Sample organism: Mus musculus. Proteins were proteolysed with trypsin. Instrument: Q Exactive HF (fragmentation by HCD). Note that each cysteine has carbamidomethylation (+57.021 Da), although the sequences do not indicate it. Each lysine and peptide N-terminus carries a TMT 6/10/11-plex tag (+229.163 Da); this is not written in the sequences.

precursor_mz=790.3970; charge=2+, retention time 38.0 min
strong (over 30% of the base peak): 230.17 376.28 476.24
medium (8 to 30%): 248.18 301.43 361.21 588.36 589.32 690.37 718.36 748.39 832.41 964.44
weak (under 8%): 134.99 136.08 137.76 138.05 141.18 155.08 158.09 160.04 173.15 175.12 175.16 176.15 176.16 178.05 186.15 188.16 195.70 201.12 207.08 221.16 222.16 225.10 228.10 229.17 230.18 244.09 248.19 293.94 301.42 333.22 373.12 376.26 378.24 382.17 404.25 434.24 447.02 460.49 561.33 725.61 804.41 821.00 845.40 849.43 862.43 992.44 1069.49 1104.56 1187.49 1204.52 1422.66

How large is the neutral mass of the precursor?
1578.779 Da, obtained as 2 × (m/z − 1.00728).

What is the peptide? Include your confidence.
MDLENCPDK
Certainty: 0.99

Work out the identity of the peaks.
230.17: whole tag | 476.24: b2+ | 376.28: y1+ | 588.36: y3+ | 718.36: b4+ | 832.41: b5+ | 361.21: b1+ | 748.39: y4+ | 964.44: a6+ | 589.32: b3+ | 690.37: a4+ | 333.22: a1+ | 862.43: y5+ | 1204.52: b8+ | 1104.56: y7+ | 561.33: a3+ | 845.40: y5-NH3+ | 804.41: a5+ | 1187.49: b8-NH3+ | 992.44: b6+ | 244.09: EN internal | 373.12: CPD internal

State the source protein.
LIM and calponin homology domains-containing protein 1 (Limch1, Q3UH68), residues 858 to 866.

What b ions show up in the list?
b1, b2, b3, b4, b5, b6 and b8.

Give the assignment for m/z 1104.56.
At m/z 1104.56: y7+, corresponding to the last 7 residues (LENCPDK), charge 1+.